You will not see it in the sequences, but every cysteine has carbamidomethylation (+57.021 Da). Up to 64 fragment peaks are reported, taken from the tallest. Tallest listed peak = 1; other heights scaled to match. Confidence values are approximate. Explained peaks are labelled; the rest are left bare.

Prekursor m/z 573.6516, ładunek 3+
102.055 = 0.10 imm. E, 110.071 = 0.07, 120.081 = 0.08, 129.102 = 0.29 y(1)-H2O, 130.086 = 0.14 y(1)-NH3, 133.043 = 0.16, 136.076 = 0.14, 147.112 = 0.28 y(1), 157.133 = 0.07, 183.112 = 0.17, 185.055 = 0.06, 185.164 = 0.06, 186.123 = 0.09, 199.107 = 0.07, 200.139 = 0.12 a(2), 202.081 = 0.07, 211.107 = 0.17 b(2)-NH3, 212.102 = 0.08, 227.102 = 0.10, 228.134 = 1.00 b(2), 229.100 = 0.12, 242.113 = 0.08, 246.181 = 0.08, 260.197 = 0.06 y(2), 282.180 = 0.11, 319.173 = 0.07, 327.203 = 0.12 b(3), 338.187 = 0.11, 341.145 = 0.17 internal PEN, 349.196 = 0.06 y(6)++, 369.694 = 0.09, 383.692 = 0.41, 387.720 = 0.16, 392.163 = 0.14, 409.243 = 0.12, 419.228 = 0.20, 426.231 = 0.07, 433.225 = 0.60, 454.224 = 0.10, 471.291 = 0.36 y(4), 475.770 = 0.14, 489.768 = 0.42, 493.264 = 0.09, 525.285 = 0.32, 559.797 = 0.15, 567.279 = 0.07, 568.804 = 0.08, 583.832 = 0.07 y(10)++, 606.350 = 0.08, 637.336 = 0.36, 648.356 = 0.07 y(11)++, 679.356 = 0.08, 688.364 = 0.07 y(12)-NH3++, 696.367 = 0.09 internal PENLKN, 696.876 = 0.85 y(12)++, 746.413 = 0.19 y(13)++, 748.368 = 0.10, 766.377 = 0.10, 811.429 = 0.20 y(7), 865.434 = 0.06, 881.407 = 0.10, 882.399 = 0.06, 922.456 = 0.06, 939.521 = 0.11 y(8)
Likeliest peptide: LNVPENLKNPEPNIK - 99%
PTMs: none
Explained intensity: 43%
Bond coverage: 10 of 14
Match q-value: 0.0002
Precursor neutral mass: 1717.933 Da
Order not shown by the fragments: L1-N2, N6-L7, P10-E11, P12-N13

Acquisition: The specimen is from Homo sapiens. Experimental condition: material: brain; extract: sarkosyl-insoluble fraction; method: label-free LC-MS/MS, Q Exactive Plus. Digestion protease: trypsin. Note that fragmentation was by HCD.